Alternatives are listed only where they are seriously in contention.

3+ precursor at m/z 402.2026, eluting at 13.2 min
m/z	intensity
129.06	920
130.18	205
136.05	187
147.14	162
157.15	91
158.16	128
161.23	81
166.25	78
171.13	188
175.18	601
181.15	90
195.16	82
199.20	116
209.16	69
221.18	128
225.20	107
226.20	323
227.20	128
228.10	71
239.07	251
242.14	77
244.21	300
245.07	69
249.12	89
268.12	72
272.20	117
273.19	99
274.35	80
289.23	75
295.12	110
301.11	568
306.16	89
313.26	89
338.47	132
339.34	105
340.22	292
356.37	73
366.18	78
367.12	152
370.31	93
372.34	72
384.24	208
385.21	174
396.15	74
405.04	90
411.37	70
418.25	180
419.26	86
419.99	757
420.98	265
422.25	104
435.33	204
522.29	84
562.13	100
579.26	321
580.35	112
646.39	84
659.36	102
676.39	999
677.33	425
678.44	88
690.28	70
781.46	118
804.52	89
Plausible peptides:
  PTSDKPGSPYR (prob. 0.99)
PTMs: none
Error: -2.0 ppm
Explained intensity: 34%
Source protein: Long-chain-fatty-acid--CoA ligase 4 (ACSL4, O60488)
Position in protein: 50-60
Protein's organism: Homo sapiens
Fragment annotation: 175.18 y_1; 435.33 y_3; 522.29 y_4; 579.26 y_5; 676.39 y_6; 804.52 y_7; 199.20 b_2; 157.15 y_1-18; 158.16 y_1-17; 418.25 y_3-17; 659.36 y_6-17; 181.15 b_2-18; 268.12 b_3-18; 171.13 a_2; 136.05 Y immonium; 580.35 y_5 M+1; 677.33 y_6 M+1

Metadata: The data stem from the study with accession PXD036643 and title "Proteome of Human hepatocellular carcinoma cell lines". The sample under study is from Homo sapiens. Digestion was done with trypsin. MS instrument: Q Exactive HF | fragmentation: HCD. Fragment tolerance: 0.5 m/z.